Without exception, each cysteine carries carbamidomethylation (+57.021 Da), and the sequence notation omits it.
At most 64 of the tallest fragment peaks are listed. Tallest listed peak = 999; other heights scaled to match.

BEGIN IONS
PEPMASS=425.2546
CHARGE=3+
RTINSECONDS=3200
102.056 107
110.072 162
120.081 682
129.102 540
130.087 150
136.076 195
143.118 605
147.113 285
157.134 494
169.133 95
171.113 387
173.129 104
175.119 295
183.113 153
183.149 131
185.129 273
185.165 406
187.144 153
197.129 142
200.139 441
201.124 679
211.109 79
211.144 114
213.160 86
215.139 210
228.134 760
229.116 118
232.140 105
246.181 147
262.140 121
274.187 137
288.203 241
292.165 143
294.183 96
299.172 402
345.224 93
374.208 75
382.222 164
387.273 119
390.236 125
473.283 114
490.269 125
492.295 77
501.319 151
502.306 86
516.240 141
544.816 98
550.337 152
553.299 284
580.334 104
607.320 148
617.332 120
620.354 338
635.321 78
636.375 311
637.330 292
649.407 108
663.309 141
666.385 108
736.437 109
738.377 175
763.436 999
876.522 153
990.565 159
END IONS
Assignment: VAINLPIYKDK
How sure: 99%
Not ruled out: nothing close
Modified residues: none | Monoisotopic mass: 1272.7442 Da | Share of listed intensity explained: 34% | Backbone bonds with an ion: 9 of 10 | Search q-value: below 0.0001 | Protein: Glutamate--cysteine ligase (100121797, A0A7M7G6R7) | Protein positions: 201-211 | Taxon: Nasonia vitripennis
Annotation: y(1) = 147.113, y(2) = 262.140, y(3) = 390.236, y(4) = 553.299, y(5) = 666.385, y(6) = 763.436, y(6)(2+) = 382.222, y(7) = 876.522, y(8) = 990.565, b(2) = 171.113, y(1)-H2O = 129.102, y(1)-NH3 = 130.087, a(2) = 143.118, AIN internal = 299.172, PIY internal = 374.208, PIYK internal = 502.306, PIYKD internal = 617.332, immonium Y = 136.076
Probable co-eluting peptide: TREEFLNLVR (3+, m/z 426.24): y(1) = 175.119, y(2) = 274.187, y(3) = 387.273, y(4) = 501.319, b(4) = 516.240, b(5) = 663.309

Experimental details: organism=Nasonia vitripennis. Peptides were produced with trypsin as the protease. Run on Q Exactive HF.